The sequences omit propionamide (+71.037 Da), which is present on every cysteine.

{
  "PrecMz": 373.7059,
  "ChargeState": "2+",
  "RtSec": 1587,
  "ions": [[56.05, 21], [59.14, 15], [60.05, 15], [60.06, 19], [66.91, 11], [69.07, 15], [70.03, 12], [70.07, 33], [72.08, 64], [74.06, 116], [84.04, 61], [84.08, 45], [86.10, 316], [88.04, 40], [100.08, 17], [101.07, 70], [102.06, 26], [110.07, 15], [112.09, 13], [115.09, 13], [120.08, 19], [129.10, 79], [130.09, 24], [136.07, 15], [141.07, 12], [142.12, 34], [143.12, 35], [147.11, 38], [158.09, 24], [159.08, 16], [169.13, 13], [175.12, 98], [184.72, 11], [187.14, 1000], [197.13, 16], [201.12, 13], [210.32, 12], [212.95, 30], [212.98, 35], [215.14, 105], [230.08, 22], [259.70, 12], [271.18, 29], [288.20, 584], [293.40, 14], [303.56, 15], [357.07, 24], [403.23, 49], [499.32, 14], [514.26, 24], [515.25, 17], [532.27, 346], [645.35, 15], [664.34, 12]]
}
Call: TLQAEGK (moderate, 70%); alternatively another sequence or form (very weak, 30%)
Measured neutral mass: 745.397 Da
Assigned peaks: 74.06: a1, 84.04: E-H2O immonium, 84.08: K-NH3 immonium, 86.10: L/I immonium, 101.07: Q immonium, 102.06: E immonium, 129.10: y1-H2O, 130.09: y1-NH3, 147.11: y1, 187.14: a2, 197.13: b2-H2O, 215.14: b2, 514.26: y5-H2O, 515.25: y5-NH3, 532.27: y5, 645.35: y6

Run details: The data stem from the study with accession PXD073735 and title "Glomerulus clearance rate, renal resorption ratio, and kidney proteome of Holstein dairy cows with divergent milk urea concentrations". The sample was obtained from Bos taurus. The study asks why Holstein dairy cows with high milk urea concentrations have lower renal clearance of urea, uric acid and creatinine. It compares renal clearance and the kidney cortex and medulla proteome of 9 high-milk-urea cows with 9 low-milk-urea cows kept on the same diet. The protein sample was treated with trypsin for digestion. Data acquired on Q Exactive HF.